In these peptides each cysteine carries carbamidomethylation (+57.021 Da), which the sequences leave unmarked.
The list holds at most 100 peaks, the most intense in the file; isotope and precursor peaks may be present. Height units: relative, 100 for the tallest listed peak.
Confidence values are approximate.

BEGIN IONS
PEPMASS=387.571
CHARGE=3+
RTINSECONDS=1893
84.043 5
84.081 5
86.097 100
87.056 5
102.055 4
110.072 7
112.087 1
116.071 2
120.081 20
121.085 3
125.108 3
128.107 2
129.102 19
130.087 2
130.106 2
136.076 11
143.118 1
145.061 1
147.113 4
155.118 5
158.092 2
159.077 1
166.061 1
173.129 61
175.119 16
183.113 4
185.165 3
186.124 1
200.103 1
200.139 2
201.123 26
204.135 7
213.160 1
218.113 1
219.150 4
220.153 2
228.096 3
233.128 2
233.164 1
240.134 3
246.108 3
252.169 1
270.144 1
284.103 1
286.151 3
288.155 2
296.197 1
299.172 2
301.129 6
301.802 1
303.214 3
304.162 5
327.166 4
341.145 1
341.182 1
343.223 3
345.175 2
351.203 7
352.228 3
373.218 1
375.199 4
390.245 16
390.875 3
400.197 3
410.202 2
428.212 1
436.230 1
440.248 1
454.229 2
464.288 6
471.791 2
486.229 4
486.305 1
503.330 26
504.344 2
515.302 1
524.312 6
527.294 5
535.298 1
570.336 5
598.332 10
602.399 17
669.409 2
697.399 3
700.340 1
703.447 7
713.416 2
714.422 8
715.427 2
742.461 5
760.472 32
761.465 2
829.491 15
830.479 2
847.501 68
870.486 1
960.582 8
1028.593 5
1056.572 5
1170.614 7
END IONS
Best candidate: LSLSGTVLSKR [confident, 99%]
PTMs: none; Theoretical neutral mass: 1159.6925 Da; Matched intensity: 65%; Backbone bonds with an ion: 10 of 10; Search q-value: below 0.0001; Protein match: glutamine--tRNA ligase (SMACR_03036, A0A8S8ZTZ8); Organism: Sordaria macrospora; Order taken from the database: none
Peak annotations: 86.097 (L/I immonium), 847.501 (y8), 173.129 (a2), 760.472 (y7), 503.330 (y4), 201.123 (b2), 602.399 (y5), 390.245 (y3), 175.119 (y1), 829.491 (y8-H2O), 960.582 (y9), 703.447 (y6), 524.312 (y10++), 742.461 (y7-H2O), 84.081 (K-NH3 immonium), 183.113 (b2-H2O), 246.108 (internal SGT), 185.165 (internal VL-CO), 352.228 (y6++), 228.096 (internal SGT-H2O), 343.223 (y6-H2O++), 303.214 (y2), 288.155 (internal SLS), 830.479 (y8-NH3), 345.175 (internal SLSG), 158.092 (y1-NH3), 471.791 (y9-H2O++), 213.160 (internal VL), 440.248 (b5-H2O), 296.197 (b3-H2O), 515.302 (y10-H2O++), 373.218 (y3-NH3), 486.305 (y4-NH3), 270.144 (internal SLS-H2O), 145.061 (internal SG), 159.077 (internal GT), 252.169 (y4++), 112.087 (R-NH3 immonium)

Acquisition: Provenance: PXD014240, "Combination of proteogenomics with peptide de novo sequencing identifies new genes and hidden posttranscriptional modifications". Source species: Sordaria macrospora. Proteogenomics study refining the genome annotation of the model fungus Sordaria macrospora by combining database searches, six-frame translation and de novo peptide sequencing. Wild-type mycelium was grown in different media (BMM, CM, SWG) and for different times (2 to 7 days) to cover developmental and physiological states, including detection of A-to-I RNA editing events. Sample details: strain: R19027 (wild type); genotype: wild type; genome: PRJNA391581; material: mycelium; time: 7 days; medium: BMM liquid medium; method: trypsin digestion, pH 8. Proteins were digested with trypsin.